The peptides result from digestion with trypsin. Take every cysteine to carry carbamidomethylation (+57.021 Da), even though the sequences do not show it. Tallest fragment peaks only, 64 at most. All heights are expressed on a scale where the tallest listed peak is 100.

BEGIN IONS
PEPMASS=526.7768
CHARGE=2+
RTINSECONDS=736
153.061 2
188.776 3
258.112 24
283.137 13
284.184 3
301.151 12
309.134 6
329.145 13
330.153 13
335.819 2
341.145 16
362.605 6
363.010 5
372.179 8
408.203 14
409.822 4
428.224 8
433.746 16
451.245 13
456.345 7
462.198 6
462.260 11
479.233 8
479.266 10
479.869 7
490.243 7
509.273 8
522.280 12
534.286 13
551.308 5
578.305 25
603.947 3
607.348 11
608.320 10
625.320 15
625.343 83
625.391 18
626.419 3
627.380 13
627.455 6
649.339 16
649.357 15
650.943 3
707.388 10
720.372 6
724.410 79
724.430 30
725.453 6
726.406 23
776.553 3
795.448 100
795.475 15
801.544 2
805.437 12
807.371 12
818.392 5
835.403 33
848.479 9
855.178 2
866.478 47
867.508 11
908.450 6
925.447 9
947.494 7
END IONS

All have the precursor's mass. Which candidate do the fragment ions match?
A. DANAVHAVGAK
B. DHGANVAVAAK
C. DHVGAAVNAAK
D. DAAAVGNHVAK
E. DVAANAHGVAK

Option D: DAAAVGNHVAK. The counts of b and y ions that match are 3 for A, 1 for B, 1 for C, 8 for D and 1 for E.

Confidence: secure
Peak assignments:
625.343: y6
724.410: y7 +V
795.448: y8 +A
866.478: y9 +A
433.746: y9^2+
258.112: b3 +DAA
329.145: b4 +A
835.403: b9
608.320: y6-17
707.388: y7-17
301.151: a4